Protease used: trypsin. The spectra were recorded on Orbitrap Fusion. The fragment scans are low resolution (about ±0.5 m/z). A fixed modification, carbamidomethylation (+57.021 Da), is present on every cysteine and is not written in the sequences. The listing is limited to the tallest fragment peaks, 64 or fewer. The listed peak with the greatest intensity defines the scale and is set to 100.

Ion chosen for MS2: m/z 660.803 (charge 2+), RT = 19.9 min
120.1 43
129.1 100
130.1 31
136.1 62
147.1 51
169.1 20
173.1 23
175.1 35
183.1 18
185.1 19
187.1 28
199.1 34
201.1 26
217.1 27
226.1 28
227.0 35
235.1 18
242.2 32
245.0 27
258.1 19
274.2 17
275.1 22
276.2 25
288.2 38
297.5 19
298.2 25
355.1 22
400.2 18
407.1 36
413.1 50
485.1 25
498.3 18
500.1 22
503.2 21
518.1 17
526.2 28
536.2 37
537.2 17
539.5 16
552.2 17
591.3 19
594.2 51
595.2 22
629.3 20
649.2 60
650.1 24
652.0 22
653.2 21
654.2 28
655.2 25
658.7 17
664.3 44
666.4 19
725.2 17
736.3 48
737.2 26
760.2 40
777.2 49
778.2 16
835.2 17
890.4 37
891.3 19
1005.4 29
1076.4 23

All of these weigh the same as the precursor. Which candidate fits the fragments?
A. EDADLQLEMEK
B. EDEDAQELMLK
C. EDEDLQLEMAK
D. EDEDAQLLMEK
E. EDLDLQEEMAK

EDADLQLEMEK, labeled A.

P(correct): 99%
Peak annotations:
y1-H2O	129.1
y1	147.1
a2	217.1
b2-H2O	227.0
b2	245.0
y2	276.2
y3	407.1
b4-H2O	413.1
y8++	503.2
y4-H2O	518.1
b5-H2O	526.2
y4	536.2
y4 M+1	537.2
y5	649.2
y5 M+1	650.1
prec-H2O++	652.0
b6-H2O	654.2
y6	777.2
y6 M+1	778.2
y7	890.4
y7 M+1	891.3
y8	1005.4
y9	1076.4